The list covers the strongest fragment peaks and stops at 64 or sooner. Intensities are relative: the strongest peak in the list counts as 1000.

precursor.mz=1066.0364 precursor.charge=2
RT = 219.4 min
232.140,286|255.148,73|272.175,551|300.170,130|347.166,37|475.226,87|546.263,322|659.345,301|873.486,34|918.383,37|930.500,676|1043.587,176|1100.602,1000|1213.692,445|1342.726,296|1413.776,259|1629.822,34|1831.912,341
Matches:
1) WISDSEAELGLGTILAQDGR: 99%
Modifications: none | Chemical formula: C92H147N25O33 | Precursor mass error: -0.5 ppm | Share of listed intensity explained: 99% | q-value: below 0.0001 | Observed mass: 2130.058 Da | Order taken from the database: W1-I2, S3-D4, S5-E6, T13-I14, G19-R20
Peak assignments:
y_2 232.140
y_3 347.166
y_4 475.226
y_5 546.263
y_6 659.345
y_8 873.486
y_9 930.500
y_10 1043.587
y_11 1100.602
y_12 1213.692
y_13 1342.726
y_14 1413.776
y_16 1629.822
y_18 1831.912
b_2 300.170
b_8 918.383
a_2 272.175

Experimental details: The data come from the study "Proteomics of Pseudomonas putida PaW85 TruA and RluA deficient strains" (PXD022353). The biological material was derived from Pseudomonas putida KT2440. Proteins were digested with trypsin. The mass spectrometer was LTQ Orbitrap XL.